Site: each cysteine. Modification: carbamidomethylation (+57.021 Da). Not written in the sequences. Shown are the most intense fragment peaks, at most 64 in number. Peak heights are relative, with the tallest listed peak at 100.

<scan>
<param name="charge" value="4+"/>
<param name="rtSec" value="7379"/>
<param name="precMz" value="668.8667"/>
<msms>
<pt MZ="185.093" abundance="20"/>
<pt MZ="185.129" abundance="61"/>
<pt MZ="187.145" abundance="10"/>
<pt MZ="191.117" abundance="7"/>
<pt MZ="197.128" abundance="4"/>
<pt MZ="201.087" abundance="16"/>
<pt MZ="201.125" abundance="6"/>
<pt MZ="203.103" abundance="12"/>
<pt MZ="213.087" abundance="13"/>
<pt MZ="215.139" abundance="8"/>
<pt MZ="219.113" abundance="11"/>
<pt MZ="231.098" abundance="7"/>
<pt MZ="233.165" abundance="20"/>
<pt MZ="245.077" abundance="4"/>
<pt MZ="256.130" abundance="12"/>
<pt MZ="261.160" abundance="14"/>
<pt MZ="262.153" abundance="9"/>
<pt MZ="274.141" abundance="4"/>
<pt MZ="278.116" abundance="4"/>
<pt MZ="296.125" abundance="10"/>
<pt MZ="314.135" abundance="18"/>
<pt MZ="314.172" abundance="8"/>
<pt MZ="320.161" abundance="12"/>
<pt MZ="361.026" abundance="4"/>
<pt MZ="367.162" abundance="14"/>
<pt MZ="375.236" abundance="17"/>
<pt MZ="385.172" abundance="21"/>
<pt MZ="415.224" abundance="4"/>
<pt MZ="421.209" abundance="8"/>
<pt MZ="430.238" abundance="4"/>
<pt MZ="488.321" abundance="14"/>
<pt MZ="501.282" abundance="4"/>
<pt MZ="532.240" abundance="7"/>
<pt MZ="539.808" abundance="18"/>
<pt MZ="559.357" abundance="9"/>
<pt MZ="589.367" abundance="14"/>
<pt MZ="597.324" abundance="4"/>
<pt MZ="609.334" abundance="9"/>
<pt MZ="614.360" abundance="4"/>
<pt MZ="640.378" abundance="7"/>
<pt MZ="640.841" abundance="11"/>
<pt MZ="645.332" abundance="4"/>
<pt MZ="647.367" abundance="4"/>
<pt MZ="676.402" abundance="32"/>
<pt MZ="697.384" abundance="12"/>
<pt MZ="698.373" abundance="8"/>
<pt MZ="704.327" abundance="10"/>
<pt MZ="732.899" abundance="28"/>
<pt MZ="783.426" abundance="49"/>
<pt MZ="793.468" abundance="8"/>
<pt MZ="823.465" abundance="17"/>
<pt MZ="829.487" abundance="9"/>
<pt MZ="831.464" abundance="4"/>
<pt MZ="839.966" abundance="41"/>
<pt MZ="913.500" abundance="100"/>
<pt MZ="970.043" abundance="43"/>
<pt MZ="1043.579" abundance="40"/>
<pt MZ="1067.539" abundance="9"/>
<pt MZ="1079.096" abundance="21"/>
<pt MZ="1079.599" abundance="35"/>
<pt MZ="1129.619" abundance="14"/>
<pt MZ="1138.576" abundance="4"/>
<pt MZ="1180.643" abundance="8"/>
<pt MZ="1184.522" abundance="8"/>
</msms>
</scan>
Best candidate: LAETTAFIFLTALSDREPHLTGLR (confidence 99%)
Mods: none
Molecular formula: C121H194N32O36
Backbone bonds with an ion: 16 of 23
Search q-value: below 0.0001
Organism: Paracoccus denitrificans
Precursor neutral mass: 2671.438 Da
Order not shown by the fragments: L1-A2, R16-E17, P18-H19, L20-R24
Peak assignments: y16++ at 913.500 | b2 at 185.129 | y14++ at 783.426 | y17++ at 970.043 | y15++ at 839.966 | y18++ at 1043.579 | y19++ 13C at 1079.599 | y13++ at 732.899 | y19++ at 1079.096 | internal FI-CO at 233.165 | internal TT-H2O at 185.093 | y9++ at 539.808 | internal AE at 201.087 | internal FI at 261.160 | y20++ at 1129.619 | internal ET-H2O at 213.087 | y12++ at 697.384 | internal TT at 203.103 | internal TAF at 320.161 | internal TTA-H2O at 256.130 | y11++ at 640.841 | internal AF at 219.113 | y5 at 559.357 | y16+++ at 609.334 | b3 at 314.172 | internal TTAF at 421.209 | y7 at 793.468 | internal ET at 231.098 | internal AF-CO at 191.117 | internal LS at 201.125 | internal TTA at 274.141 | y10++ at 597.324 | b4 at 415.224
Likely also present: ITGGYETFADEFSTILSR [z=3] - b2 at 215.139 | y2 at 262.153 | y3 at 375.236 | y4 at 488.321 | y5 at 589.367 | y6 at 676.402 | y7 at 823.465 | y9 at 1067.539 | y10 at 1138.576

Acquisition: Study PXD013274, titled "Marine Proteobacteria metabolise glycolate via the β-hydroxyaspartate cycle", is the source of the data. The specimen is from Paracoccus denitrificans PD1222. Experimental condition: strain: PD1222; material: cells; time: mid-exponential phase; extract: SDS lysate, tryptic peptides (SP3). Peptides were generated by digestion with trypsin. Tandem mass spectra were obtained on Q Exactive.